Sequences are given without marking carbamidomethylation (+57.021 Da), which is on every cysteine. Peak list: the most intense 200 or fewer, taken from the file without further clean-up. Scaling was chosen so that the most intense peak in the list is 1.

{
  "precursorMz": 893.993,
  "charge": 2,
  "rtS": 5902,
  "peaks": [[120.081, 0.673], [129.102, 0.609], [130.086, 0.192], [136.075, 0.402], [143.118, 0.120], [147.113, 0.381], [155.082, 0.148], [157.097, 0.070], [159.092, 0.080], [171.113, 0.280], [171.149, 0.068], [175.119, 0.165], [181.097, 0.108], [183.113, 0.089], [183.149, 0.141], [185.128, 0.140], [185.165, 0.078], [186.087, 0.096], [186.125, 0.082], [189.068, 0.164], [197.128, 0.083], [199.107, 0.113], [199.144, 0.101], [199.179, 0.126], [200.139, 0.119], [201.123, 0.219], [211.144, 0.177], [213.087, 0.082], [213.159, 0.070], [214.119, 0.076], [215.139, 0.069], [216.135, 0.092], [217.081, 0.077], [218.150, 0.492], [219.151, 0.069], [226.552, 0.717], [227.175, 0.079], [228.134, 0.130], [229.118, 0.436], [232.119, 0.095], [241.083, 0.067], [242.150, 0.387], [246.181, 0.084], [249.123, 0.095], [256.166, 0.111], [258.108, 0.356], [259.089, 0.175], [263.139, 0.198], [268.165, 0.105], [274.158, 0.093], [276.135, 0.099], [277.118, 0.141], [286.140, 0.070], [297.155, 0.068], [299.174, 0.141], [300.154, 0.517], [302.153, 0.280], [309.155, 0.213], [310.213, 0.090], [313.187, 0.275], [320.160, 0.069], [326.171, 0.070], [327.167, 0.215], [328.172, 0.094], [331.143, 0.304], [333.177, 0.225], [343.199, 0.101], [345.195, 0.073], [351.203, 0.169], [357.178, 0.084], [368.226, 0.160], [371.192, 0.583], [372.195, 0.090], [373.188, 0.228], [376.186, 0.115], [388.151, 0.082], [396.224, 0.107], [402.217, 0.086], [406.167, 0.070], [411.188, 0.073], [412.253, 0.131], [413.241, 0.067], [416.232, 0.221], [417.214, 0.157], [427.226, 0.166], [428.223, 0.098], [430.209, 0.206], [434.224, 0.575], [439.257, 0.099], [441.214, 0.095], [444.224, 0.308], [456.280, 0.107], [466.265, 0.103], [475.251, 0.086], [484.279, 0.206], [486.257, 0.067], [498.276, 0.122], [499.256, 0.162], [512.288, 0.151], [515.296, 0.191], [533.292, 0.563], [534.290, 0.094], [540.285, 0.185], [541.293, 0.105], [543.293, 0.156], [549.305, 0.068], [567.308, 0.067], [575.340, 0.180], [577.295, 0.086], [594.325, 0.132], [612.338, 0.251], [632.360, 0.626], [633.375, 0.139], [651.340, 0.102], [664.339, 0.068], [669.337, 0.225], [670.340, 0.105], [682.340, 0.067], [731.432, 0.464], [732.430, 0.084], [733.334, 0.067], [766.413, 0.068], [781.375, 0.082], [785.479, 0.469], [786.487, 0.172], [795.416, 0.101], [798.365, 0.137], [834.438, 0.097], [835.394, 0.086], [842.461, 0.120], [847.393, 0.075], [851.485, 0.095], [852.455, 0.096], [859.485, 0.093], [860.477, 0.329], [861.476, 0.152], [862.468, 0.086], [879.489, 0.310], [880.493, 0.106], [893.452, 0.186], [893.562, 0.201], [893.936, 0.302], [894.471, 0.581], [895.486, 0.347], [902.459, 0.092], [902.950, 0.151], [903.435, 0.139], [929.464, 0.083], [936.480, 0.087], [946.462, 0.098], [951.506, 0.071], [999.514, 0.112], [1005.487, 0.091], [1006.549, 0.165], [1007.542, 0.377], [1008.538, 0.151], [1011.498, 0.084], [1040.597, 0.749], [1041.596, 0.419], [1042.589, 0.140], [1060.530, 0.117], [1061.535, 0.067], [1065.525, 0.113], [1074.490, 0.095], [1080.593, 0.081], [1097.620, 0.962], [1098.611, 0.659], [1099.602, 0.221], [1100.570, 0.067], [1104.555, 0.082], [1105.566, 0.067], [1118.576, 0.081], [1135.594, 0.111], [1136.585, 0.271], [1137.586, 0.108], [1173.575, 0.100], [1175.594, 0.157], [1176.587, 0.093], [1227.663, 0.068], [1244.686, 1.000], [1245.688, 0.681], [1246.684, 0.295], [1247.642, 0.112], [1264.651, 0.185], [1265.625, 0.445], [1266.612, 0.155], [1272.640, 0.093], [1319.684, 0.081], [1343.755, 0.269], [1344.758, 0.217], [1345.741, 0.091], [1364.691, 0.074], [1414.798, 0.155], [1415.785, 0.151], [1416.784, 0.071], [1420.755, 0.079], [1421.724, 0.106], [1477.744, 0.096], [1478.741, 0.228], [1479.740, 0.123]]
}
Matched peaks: 147.11 = y1 +K; 246.18 = y2 +V; 575.34 = y5 +SEI; 785.48 = y7 +PI; 1040.60 = y10 +PGT; 1097.62 = y11 +G; 1244.69 = y12 +F; 1343.76 = y13 +V; 1414.80 = y14 +A; 189.07 = b2 +MG; 302.15 = b3 +I; 373.19 = b4 +A; 444.22 = b5 +A; 543.29 = b6 +V; 129.10 = y1-18; 130.09 = y1-17; 512.29 = y10-17^2+; 1080.59 = y11-17; 1227.66 = y12-17; 274.16 = a3; 345.20 = a4; 416.23 = a5; 242.15 = GIA internal; 256.17 = IAA internal; 313.19 = GIAA internal; 466.27 = PGTPI internal; 120.08 = F immonium; 786.49 = y7 13C; 1041.60 = y10 13C; 1245.69 = y12 13C; 1246.68 = y12 13C2; 1344.76 = y13 13C
Putative peptide: MGIAAVFGPGTPISEIVK, probability 99%
Modified residues: none
Theoretical neutral mass: 1785.9699 Da
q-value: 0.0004
Observed mass: 1785.971 Da
Probable co-eluting peptide: LDAALQGPLPTQGGVEEFQVVVTDAK, 3+, precursor 894.80. Ions: 218.15 = y2; 229.12 = b2; 300.15 = b3; 333.18 = y3; 371.19 = b4; 434.22 = y4; 484.28 = b5; 533.29 = y5; 612.34 = b6; 632.36 = y6; 731.43 = y7; 766.41 = b8; 859.49 = y8; 879.49 = b9; 1006.55 = y9; 1135.59 = y10; 1477.74 = y14

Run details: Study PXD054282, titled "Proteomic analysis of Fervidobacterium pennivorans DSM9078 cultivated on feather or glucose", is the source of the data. Organism: Fervidobacterium pennivorans DSM 9078. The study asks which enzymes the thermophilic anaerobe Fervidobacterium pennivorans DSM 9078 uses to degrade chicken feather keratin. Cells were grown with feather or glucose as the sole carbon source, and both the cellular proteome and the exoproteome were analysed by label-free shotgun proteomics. Recorded for this sample: strain: DSM 9078; genome: CP003260. enzyme=trypsin. Spectra from Orbitrap Exploris 480.